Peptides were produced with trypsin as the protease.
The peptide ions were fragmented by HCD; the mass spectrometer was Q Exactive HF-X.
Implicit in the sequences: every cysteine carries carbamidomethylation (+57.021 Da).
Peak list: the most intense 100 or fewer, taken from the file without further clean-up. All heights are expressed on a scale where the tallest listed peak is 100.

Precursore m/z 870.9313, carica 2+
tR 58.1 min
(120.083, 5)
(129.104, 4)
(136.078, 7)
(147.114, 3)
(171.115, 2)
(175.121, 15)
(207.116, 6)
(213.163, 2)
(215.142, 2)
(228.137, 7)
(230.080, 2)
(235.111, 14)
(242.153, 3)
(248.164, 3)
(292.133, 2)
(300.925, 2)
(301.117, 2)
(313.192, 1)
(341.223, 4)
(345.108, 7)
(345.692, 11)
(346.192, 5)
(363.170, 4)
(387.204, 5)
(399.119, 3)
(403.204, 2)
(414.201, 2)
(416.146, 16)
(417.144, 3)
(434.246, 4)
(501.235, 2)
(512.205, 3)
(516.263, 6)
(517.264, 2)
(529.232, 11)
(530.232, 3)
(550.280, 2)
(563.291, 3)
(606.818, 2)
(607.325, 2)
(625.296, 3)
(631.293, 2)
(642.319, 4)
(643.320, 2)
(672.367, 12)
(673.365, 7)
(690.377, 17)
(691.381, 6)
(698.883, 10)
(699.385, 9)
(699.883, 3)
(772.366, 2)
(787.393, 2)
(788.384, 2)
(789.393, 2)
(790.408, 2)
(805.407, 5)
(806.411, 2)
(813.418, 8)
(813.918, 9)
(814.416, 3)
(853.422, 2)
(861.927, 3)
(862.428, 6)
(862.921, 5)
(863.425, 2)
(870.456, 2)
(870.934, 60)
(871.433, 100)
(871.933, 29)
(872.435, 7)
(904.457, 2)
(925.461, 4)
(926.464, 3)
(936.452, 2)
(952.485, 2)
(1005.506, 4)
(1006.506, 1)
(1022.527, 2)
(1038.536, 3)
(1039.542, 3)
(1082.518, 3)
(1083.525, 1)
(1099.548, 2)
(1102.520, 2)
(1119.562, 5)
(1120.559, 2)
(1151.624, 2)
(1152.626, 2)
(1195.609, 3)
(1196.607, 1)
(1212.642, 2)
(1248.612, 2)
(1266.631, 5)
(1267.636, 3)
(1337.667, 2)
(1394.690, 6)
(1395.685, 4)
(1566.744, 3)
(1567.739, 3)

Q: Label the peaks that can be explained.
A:
- immonium F, 120.08
- y1, 175.12
- b2, 230.08
- internal NDA, 301.12
- b3, 345.11
- y3, 387.20
- b4-NH3, 399.12
- internal NDAI, 414.20
- b4, 416.15
- a5, 501.24
- b5-NH3, 512.21
- internal N(deam)FRP, 516.26
- internal N(deam)FRP M+1, 517.26
- b5, 529.23
- b5 M+1, 530.23
- y8++, 550.28
- y9++, 606.82
- y9++ M+1, 607.33
- b6-NH3, 625.30
- b6, 642.32
- b6 M+1, 643.32
- y5-H2O, 672.37
- y5-H2O M+1, 673.37
- y5, 690.38
- y5 M+1, 691.38
- y11++, 698.88
- y11++ M+1, 699.39
- y11++ M+2, 699.88
- b7-NH3, 772.37
- y6-H2O, 787.39
- y6-NH3, 788.38
- y6-NH3 M+1, 789.39
- y6, 805.41
- y6 M+1, 806.41
- y13++, 813.42
- y13++ M+1, 813.92
- y13++ M+2, 814.42
- parent-H2O++, 861.93
- parent++, 870.93
- parent++ M+1, 871.43
- parent++ M+2, 871.93
- parent++ M+3, 872.44
- b8, 936.45
- y7, 952.49
- y8-NH3, 1082.52
- y8-NH3 M+1, 1083.53
- y8, 1099.55
- y9-NH3, 1195.61
- y9-NH3 M+1, 1196.61
- y9, 1212.64
- b13, 1566.74
- b13 M+1, 1567.74

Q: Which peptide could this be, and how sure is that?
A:
- DNDAIIFFN(deam)FRPDR 0.99

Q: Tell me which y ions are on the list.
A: y1, y3, y5, y6, y7, y8, y9, y11 and y13.